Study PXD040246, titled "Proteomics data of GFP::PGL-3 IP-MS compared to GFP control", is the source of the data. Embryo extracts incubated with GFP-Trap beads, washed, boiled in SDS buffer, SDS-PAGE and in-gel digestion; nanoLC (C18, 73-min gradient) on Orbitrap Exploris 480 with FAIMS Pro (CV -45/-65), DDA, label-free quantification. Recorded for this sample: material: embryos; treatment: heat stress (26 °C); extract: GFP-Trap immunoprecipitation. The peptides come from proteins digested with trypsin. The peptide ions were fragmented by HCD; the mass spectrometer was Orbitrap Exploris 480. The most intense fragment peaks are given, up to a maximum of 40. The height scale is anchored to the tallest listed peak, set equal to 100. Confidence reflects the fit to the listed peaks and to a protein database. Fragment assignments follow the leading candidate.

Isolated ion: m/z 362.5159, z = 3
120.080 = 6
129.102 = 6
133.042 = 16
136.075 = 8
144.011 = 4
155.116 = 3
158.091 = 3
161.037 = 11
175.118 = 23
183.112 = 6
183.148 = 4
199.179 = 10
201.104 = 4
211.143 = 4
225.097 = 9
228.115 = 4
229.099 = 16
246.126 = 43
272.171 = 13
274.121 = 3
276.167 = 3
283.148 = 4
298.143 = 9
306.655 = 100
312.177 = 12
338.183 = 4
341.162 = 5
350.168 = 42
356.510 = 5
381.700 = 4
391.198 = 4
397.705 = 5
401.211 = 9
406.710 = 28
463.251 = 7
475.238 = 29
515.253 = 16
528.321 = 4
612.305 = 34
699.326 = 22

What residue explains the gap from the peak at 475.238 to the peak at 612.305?
Here the gap is 137.067, a match for histidine (H) with its residue mass of 137.059.

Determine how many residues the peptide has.
Length: 8 residues.

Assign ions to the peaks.
mz,ion
133.042,a1
136.075,imm(Y)
158.091,y1-NH3
175.118,y1
225.097,internal SH
246.126,a2
274.121,b2
298.143,y4-NH3^2+
306.655,y4^2+
312.177,y2
338.183,internal ISH
341.162,y5-H2O^2+
350.168,y5^2+
356.510,p-H2O^3+
397.705,y6-H2O^2+
406.710,y6^2+
463.251,y7^2+
475.238,y3
612.305,y4
699.326,y5

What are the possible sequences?
C[Carbamidomethyl]IISHYHR
Confidence: very high

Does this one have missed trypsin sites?
Missed sites: 0.